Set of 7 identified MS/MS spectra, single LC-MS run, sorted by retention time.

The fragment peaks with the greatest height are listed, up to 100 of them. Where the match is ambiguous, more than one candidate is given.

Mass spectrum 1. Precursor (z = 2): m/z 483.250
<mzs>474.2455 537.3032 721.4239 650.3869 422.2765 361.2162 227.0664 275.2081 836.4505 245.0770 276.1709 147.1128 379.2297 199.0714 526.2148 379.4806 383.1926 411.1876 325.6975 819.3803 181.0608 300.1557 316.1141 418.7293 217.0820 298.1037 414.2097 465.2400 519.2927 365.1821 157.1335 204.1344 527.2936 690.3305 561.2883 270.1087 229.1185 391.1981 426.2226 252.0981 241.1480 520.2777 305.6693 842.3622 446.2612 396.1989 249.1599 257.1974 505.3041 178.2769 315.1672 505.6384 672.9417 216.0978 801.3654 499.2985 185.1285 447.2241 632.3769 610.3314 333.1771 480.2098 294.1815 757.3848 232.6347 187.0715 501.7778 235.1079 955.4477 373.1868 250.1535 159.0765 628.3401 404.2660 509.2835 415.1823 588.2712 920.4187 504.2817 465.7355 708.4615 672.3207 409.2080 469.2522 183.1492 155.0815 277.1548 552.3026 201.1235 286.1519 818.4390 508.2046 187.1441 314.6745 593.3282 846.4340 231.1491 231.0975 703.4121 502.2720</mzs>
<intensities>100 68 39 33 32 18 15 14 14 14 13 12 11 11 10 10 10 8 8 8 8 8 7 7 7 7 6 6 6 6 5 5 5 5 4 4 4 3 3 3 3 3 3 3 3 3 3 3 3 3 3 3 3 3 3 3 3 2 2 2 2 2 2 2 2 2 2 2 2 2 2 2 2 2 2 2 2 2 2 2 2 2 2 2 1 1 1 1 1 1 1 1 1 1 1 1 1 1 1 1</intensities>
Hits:
- EDALDFKK (high)
Annotated peaks: y1 at 147.11 | AL-CO internal at 157.13 | DA-CO internal at 159.08 | AL internal at 185.13 | DA internal at 187.07 | LD-CO internal at 201.12 | a2 at 217.08 | b2-H2O at 227.07 | LD internal at 229.12 | b2 at 245.08 | y2-H2O at 257.20 | y2 at 275.21 | FK internal at 276.17 | b3-H2O at 298.10 | DAL internal at 300.16 | b3 at 316.11 | y5²⁺ at 325.70 | y6²⁺ at 361.22 | DFK internal at 391.20 | y3-H2O at 404.27 | b4-H2O at 411.19 | DALD internal at 415.18 | y7²⁺ at 418.73 | y3 at 422.28 | ALDF internal at 447.22 | prec-H2O²⁺ at 474.25 | LDFK internal at 504.28 | y4-H2O at 519.29 | y4-NH3 at 520.28 | b5-H2O at 526.21 | y4 at 537.30 | y5-H2O at 632.38 | y5 at 650.39 | y6-H2O at 703.41 | y6 at 721.42 | y7-H2O at 818.44 | y7 at 836.45

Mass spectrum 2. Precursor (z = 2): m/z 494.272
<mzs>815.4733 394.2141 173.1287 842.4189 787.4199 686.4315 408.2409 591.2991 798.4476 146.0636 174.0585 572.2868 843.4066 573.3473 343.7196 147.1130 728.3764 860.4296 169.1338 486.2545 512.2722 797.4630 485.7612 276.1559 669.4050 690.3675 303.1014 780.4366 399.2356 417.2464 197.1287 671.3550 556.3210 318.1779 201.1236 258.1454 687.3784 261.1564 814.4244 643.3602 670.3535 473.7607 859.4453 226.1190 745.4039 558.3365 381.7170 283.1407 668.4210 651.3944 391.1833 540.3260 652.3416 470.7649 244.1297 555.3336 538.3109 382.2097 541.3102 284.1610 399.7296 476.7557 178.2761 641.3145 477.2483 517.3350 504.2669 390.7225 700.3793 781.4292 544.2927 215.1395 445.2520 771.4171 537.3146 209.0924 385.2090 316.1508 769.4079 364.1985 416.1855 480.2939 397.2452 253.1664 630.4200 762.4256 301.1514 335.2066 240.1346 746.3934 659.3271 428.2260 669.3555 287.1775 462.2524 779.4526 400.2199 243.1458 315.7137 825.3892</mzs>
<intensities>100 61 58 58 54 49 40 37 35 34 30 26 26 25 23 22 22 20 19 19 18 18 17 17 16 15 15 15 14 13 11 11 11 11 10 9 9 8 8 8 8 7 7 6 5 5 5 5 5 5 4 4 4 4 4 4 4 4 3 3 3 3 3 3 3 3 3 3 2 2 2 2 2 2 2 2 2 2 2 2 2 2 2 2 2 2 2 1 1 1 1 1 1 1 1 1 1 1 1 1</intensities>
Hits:
- SIPVSLDEK (high)
Annotated peaks: y1 at 147.11 | a2 at 173.13 | b2 at 201.12 | y2-H2O at 258.15 | y2 at 276.16 | PVS internal at 284.16 | SLD internal at 316.15 | y7-H2O²⁺ at 385.21 | y3 at 391.18 | y7²⁺ at 394.21 | b4 at 397.25 | prec-NH3²⁺ at 485.76 | y4-H2O at 486.25 | y4 at 504.27 | PVSLD internal at 512.27 | y5 at 591.30 | PVSLDE internal at 641.31 | y6 at 690.37 | y7-H2O at 769.41 | y7 at 787.42

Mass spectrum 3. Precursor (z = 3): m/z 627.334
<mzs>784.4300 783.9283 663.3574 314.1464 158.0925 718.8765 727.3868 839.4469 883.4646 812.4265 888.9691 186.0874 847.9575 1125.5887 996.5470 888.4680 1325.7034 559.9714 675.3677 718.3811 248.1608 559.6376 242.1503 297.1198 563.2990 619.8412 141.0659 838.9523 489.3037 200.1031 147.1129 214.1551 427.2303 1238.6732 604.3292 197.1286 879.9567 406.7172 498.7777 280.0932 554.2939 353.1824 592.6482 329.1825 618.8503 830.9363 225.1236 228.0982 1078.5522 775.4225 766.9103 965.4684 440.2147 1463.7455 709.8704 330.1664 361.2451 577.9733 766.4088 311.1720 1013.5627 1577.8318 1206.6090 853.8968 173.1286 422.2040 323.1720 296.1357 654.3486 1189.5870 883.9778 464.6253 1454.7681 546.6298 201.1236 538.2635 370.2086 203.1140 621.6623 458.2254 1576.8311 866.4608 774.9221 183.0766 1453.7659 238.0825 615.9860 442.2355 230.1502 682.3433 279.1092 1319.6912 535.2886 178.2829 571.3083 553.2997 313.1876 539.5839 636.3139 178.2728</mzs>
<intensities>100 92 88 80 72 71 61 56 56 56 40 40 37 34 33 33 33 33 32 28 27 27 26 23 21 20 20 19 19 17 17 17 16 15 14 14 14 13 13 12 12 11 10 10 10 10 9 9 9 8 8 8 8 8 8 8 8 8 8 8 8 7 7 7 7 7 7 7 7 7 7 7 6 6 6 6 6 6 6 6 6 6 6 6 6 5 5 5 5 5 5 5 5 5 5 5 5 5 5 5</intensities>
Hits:
- NAQLQSLELAHADQLTK (high)
Annotated peaks: y1 at 147.11 | a2 at 158.09 | SL-CO internal at 173.13 | b2 at 186.09 | AQ internal at 200.10 | SL internal at 201.12 | QL-CO internal at 214.16 | y2-H2O at 230.15 | QL internal at 242.15 | y2 at 248.16 | b3-H2O at 296.14 | b3-NH3 at 297.12 | AQL internal at 313.19 | b3 at 314.15 | y6-H2O²⁺ at 329.18 | SLE internal at 330.17 | y3 at 361.25 | QLQ internal at 370.21 | y7²⁺ at 406.72 | b4 at 427.23 | y8²⁺ at 442.24 | QSLE internal at 458.23 | y4 at 489.30 | y9²⁺ at 498.78 | b5-NH3 at 538.26 | y10-H2O²⁺ at 554.29 | y10²⁺ at 563.30 | y5 at 604.33 | y11²⁺ at 619.84 | prec-NH3³⁺ at 621.66 | y12-H2O²⁺ at 654.35 | y12²⁺ at 663.36 | y6 at 675.37 | y13-H2O²⁺ at 718.38 | y13-NH3²⁺ at 718.88 | y13²⁺ at 727.39 | y14-H2O²⁺ at 774.92 | y14-NH3²⁺ at 775.42 | y14²⁺ at 783.93 | y14²⁺ isotope at 784.43 | y7 at 812.43 | y15-H2O²⁺ at 838.95 | y15-NH3²⁺ at 839.45 | y15²⁺ at 847.96 | y8 at 883.46 | y9 at 996.55 | y10 at 1125.59 | y11 at 1238.67 | y12 at 1325.70 | y13 at 1453.77 | y13 isotope at 1454.77

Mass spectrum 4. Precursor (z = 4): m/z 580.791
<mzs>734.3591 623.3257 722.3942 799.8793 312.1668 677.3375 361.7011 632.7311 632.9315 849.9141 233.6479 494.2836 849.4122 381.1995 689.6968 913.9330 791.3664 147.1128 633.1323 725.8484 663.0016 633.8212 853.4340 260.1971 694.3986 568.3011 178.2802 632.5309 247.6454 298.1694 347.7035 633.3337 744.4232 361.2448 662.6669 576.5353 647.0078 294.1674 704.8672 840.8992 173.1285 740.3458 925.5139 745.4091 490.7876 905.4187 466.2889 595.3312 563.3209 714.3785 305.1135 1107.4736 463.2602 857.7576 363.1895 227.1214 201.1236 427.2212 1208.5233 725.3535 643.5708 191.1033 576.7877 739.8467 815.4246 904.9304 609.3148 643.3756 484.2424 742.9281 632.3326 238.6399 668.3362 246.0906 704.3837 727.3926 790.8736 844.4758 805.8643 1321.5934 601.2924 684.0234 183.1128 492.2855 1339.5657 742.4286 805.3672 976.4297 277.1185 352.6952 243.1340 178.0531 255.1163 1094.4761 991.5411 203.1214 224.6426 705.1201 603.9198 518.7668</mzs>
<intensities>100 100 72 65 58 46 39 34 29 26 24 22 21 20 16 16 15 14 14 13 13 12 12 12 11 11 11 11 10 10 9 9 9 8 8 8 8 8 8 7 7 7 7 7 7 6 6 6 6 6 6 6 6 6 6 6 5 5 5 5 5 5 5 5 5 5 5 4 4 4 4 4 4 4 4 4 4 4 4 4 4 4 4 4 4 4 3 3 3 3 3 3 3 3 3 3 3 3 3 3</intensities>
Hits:
- RHSLEVMNSMVRGMEAMTLK (high)
Annotated peaks: y1 at 147.11 | SL-CO internal at 173.13 | SL-H2O internal at 183.11 | b3²⁺ at 191.10 | SL internal at 201.12 | b4-H2O²⁺ at 238.64 | LE internal at 243.13 | MN internal at 246.09 | b4²⁺ at 247.65 | y2 at 260.20 | b2 at 294.17 | b5²⁺ at 312.17 | b6-H2O²⁺ at 352.70 | y3 at 361.24 | b6²⁺ at 361.70 | b3-H2O at 363.19 | b3 at 381.20 | b7²⁺ at 427.22 | a4 at 466.29 | b8²⁺ at 484.24 | y4 at 492.29 | b4 at 494.28 | y9²⁺ at 518.77 | y5 at 563.32 | y10²⁺ at 568.30 | prec-NH3⁴⁺ at 576.54 | prec-NH3⁴⁺ isotope at 576.79 | a5 at 595.33 | b5 at 623.33 | y11²⁺ at 633.82 | y12-H2O²⁺ at 668.34 | y12²⁺ at 677.34 | a6 at 694.40 | b6-H2O at 704.38 | b6 at 722.39 | b19³⁺ at 725.35 | y13-NH3²⁺ at 725.85 | y13²⁺ at 734.36 | y14-H2O²⁺ at 790.87 | y14-NH3²⁺ at 791.37 | y14²⁺ at 799.88 | y15-NH3²⁺ at 840.90 | y15²⁺ at 849.41 | y15²⁺ isotope at 849.91 | b7 at 853.43 | y16-H2O²⁺ at 904.93 | y16-NH3²⁺ at 905.42 | y16²⁺ at 913.93

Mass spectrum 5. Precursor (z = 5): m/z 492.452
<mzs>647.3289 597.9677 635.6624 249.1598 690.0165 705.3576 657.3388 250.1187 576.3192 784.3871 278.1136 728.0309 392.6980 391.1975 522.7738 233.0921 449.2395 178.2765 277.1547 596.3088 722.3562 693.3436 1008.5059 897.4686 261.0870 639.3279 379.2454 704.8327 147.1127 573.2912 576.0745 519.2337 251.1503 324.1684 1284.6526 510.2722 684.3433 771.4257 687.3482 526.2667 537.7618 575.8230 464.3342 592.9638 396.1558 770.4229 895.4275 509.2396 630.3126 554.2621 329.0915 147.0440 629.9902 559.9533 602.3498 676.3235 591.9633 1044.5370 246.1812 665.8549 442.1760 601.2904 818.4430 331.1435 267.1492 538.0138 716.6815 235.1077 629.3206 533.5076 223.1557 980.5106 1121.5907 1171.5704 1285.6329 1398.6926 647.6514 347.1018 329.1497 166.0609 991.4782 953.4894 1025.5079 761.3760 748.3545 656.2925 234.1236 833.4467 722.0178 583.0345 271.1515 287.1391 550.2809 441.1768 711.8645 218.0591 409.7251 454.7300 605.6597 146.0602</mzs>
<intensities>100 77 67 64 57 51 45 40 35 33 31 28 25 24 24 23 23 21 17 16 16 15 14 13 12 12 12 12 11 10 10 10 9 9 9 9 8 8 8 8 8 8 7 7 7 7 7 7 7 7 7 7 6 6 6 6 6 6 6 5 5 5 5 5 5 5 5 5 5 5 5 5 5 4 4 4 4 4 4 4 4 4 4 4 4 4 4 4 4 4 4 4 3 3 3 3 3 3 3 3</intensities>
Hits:
- IYNYLNRIGC[Carbamidomethyl]FFLHPRC[Carbamidomethyl]SK (high)
Annotated peaks: y1 at 147.11 | GC[Carbamidomethyl] internal at 218.06 | LH-CO internal at 223.16 | a2 at 249.16 | YN-CO internal at 250.12 | LH internal at 251.15 | NR internal at 271.15 | b2 at 277.15 | YN internal at 278.11 | y5²⁺ at 324.17 | IGC[Carbamidomethyl] internal at 331.14 | b3 at 391.20 | y6²⁺ at 392.70 | YNY internal at 441.18 | y7²⁺ at 449.24 | y8²⁺ at 522.77 | a4 at 526.27 | y4 at 550.28 | b4 at 554.26 | y13³⁺ at 559.95 | y9²⁺ at 596.31 | y14³⁺ at 597.97 | y5-H2O at 629.32 | y15³⁺ at 635.66 | y5 at 647.33 | y10²⁺ at 676.32 | y16³⁺ at 690.02 | y11²⁺ at 704.83 | y17³⁺ at 728.03 | y12²⁺ at 761.38 | y6 at 784.39 | y7 at 897.47 | y16-H2O²⁺ at 1025.51 | y8 at 1044.54

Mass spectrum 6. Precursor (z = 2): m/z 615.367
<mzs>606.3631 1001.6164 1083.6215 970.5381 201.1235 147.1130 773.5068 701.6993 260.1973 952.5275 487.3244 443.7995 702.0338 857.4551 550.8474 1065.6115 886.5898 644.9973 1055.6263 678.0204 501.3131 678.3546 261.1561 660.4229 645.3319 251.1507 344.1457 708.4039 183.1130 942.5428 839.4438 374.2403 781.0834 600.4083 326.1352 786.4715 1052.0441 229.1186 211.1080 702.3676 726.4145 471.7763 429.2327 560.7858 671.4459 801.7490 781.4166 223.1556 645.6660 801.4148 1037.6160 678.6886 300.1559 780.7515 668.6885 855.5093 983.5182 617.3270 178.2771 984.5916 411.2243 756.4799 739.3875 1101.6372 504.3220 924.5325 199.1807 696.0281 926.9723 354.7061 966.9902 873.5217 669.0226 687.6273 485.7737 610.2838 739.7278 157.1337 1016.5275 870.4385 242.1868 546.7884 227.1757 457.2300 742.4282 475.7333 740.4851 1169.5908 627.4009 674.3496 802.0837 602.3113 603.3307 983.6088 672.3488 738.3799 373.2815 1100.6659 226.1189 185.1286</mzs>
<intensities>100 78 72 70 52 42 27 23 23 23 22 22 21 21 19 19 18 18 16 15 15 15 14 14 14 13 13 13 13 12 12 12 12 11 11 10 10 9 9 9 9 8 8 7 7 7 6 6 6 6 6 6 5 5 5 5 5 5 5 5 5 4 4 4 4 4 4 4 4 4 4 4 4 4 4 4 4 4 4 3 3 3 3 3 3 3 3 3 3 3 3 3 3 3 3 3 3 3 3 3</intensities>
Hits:
- EVDILRMLIK (high)
Annotated peaks: y1 at 147.11 | IL-CO internal at 199.18 | a2 at 201.12 | b2-H2O at 211.11 | IL internal at 227.18 | b2 at 229.12 | y2-H2O at 242.19 | y2 at 260.20 | b3-H2O at 326.14 | b3 at 344.15 | b6-H2O²⁺ at 354.71 | y3 at 373.28 | b7²⁺ at 429.23 | y7²⁺ at 443.80 | b4 at 457.23 | b8²⁺ at 485.77 | y8²⁺ at 501.31 | y4 at 504.32 | y9²⁺ at 550.85 | prec-H2O²⁺ at 606.36 | y5 at 660.42 | b6-H2O at 708.40 | b6 at 726.41 | y6-NH3 at 756.48 | y6 at 773.51 | b7-H2O at 839.44 | b7 at 857.46 | y7 at 886.59 | a8 at 942.54 | b8-H2O at 952.53 | b8 at 970.54 | y8-H2O at 983.61 | y8-NH3 at 984.59 | y8 at 1001.62 | a9 at 1055.63 | b9-H2O at 1065.61 | b9 at 1083.62

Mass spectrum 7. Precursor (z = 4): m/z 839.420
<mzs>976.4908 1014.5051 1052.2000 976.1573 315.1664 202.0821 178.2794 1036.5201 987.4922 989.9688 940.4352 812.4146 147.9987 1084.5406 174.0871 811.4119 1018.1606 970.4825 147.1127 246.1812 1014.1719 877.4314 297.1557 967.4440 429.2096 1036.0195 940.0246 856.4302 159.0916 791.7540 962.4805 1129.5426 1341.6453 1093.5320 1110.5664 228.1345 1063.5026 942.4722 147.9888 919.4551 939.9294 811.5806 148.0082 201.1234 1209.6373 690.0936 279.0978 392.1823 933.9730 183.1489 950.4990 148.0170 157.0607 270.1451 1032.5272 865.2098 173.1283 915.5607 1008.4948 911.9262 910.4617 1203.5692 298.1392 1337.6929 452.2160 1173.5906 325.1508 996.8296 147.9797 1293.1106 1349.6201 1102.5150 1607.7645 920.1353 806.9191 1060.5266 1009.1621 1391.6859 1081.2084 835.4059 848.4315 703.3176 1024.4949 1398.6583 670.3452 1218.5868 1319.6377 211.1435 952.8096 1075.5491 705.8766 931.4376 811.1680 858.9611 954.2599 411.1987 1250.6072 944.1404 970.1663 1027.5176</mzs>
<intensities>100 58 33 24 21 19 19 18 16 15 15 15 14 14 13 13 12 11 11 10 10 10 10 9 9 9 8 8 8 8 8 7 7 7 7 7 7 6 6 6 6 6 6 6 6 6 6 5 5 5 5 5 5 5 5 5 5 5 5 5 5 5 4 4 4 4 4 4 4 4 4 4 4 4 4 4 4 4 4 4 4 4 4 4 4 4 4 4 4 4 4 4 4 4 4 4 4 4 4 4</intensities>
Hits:
- NSLNPTWRSLDFGIMPDRLDTSVSC[Carbamidomethyl]FVVK (fairly high)
Annotated peaks: y1 at 147.11 | W immonium at 159.09 | y3²⁺ at 173.13 | a2 at 174.09 | b2 at 202.08 | y2 at 246.18 | b3-H2O at 297.16 | b3-NH3 at 298.14 | b3 at 315.17 | b4-H2O at 411.20 | b4 at 429.21 | y12²⁺ at 705.88 | y15²⁺ at 877.43 | y16²⁺ at 933.97 | y17²⁺ at 962.48 | y25³⁺ at 976.16 | y26³⁺ at 1014.17 | y18²⁺ at 1036.02 | y18²⁺ isotope at 1036.52 | y19²⁺ at 1093.53 | b22-NH3²⁺ at 1250.61

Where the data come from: Species listed for the study: Homo sapiens and Mus musculus. Sample details: genotype: JMJD5 wild type. Digestion was done with trypsin. Instrument used: Orbitrap Fusion Lumos. Fragmentation used: HCD.